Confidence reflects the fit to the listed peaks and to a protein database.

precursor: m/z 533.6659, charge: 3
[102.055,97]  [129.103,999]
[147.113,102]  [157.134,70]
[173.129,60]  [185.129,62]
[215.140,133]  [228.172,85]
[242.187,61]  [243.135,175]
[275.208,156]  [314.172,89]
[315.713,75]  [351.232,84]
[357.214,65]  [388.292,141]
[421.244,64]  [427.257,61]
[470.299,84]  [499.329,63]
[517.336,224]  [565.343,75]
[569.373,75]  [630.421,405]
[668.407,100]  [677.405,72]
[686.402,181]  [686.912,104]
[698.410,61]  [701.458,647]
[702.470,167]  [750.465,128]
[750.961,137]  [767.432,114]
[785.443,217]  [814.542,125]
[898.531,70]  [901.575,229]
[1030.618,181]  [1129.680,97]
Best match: VKELVESLALEIKK
Confidence in the match: 0.99
Close rivals: none
Elemental formula: C73H131N17O22
Calculated monoisotopic mass: 1597.9655 Da
Mass error: +6.5 ppm
Share of listed intensity explained: 89%
Backbone bonds with an ion: 13 of 13
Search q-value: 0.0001
Order taken from the database: none
Matched peaks: 102.055 (Imm-E), 129.103 (y1-H2O), 147.113 (y1), 157.134 (internal LA-CO), 185.129 (internal LA), 215.140 (internal EL-CO), 228.172 (b2), 242.187 (internal IK), 243.135 (internal EL), 275.208 (y2), 314.172 (internal ALE), 315.713 (y5 2+), 351.232 (y6 2+), 357.214 (b3), 388.292 (y3), 427.257 (internal LALE), 470.299 (b4), 499.329 (y4-H2O), 517.336 (y4), 565.343 (y10 2+), 569.373 (b5), 630.421 (y5), 677.405 (y12-H2O 2+), 698.410 (b6), 701.458 (y6), 750.465 (y13 2+), 750.961 (y13 2+ M+1), 767.432 (b7-H2O), 785.443 (b7), 814.542 (y7), 898.531 (b8), 901.575 (y8), 1030.618 (y9), 1129.680 (y10)

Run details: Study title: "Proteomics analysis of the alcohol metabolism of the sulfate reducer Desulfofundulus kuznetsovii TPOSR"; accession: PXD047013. The biological material was derived from Desulfofundulus sp. TPOSR. Conditions of this sample: strain: TPOSR (DSM 110707); genome: GCF_011393055.1; material: cells; treatment: lactate (20 mM) as electron donor; time: mid-exponential phase. Enzyme: trypsin. Note that the data were acquired on Orbitrap Exploris 480 with HCD fragmentation.